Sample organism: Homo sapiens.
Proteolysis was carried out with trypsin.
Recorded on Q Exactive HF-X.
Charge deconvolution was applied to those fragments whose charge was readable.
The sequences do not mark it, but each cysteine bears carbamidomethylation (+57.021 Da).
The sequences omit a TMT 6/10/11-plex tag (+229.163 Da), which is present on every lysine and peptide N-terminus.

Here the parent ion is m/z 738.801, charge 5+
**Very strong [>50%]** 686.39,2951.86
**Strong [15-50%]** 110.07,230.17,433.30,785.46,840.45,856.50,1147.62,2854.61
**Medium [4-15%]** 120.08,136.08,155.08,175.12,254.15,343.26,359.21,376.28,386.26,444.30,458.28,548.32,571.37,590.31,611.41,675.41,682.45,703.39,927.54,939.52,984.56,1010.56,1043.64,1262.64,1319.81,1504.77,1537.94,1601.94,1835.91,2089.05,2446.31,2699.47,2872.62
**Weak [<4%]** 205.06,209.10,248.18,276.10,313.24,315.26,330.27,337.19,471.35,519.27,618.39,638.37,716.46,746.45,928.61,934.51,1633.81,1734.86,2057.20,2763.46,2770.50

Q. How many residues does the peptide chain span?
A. 30 residues.

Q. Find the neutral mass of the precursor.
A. Neutral mass = 5 × (m/z − 1.00728) = 3688.969 Da.

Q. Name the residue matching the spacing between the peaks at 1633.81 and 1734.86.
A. Observed 101.05, residue mass 101.05, matched to threonine (T).

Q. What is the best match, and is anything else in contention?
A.
1. EVLDVAAGM[Oxidation]IKPGVTTEEIDHAVHLACIAR	99%

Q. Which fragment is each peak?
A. 175.12 is y1, 519.27 is y4, 590.31 is y5, 703.39 is y6, 840.45 is y7, 939.52 is y8, 1010.56 is y9, 1147.62 is y10, 1262.64 is y11, 1504.77 is y13, 1633.81 is y14, 1734.86 is y15, 1835.91 is y16, 2089.05 is y19, 2446.31 is y20, 2763.46 is y23, 359.21 is b1, 458.28 is b2, 571.37 is b3, 686.39 is b4, 785.46 is b5, 856.50 is b6, 927.54 is b7, 984.56 is b8, 1601.94 is b11, 2699.47 is y23-CH4SO, 2770.50 is y24-CH4SO, 1537.94 is b11-CH4SO, 155.08 is int(PG), 205.06 is int(GM[Oxidation]), 209.10 is int(HA), 254.15 is int(PGV), 276.10 is int(AGM[Oxidation]), 471.35 is int(IK), 611.41 is int(KPGV), 618.39 is int(M[Oxidation]IK), 675.41 is int(GM[Oxidation]IK), 110.07 is immonium H, 230.17 is cleaved tag

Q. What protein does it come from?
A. Methionine aminopeptidase 1 (METAP1, P53582), residues 148 to 177.

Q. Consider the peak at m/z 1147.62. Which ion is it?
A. The ion at m/z 1147.62 is y10, corresponding to the last 10 residues (HAVHLACIAR), charge 1+.